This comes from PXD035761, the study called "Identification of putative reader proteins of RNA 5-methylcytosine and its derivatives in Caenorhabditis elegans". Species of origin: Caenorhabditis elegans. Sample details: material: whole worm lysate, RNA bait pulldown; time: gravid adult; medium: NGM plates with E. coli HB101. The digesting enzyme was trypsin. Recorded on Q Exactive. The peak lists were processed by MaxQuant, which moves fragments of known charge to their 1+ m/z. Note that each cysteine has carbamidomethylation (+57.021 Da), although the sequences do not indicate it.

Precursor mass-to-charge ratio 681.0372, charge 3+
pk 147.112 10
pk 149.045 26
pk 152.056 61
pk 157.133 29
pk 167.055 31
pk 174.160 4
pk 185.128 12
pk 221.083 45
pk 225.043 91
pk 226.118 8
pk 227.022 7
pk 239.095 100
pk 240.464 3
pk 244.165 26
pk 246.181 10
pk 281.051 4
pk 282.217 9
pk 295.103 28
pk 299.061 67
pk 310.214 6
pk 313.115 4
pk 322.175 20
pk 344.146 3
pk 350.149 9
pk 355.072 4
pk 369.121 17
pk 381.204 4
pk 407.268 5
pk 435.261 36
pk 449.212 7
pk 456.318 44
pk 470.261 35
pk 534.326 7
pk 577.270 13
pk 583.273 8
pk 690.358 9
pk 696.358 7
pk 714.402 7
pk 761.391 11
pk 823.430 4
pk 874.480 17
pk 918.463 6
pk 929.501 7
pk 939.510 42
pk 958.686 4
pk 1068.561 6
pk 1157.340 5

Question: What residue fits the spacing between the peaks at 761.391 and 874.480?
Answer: The distance between the peaks is 113.089, which fits the residue mass of leucine or isoleucine (L/I), 113.084.

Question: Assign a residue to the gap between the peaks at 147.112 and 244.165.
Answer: Gap 97.053: proline (P), residue mass 97.053.

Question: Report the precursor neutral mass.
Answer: Applying (m/z − 1.00728) × 3 yields 2040.090 Da.

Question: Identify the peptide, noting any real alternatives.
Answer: ALPDHVQIVEPQEEVLPK (99%)

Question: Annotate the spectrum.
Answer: {"147.112": "y1", "244.165": "y2", "456.318": "y4", "714.402": "y6", "939.510": "y8", "470.261": "y8(2+)", "1068.561": "y9", "185.128": "b2", "761.391": "b7", "381.204": "b7(2+)", "874.480": "b8", "157.133": "a2", "310.214": "int VLP", "449.212": "int PDHV", "577.270": "int PDHVQ", "583.273": "int PQEEV", "690.358": "int PDHVQI", "696.358": "int PQEEVL"}

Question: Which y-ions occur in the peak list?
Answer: y1, y2, y4, y6, y8 and y9.

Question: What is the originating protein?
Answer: Small ribosomal subunit protein uS3 (rps-3, P48152), residues 205 to 222.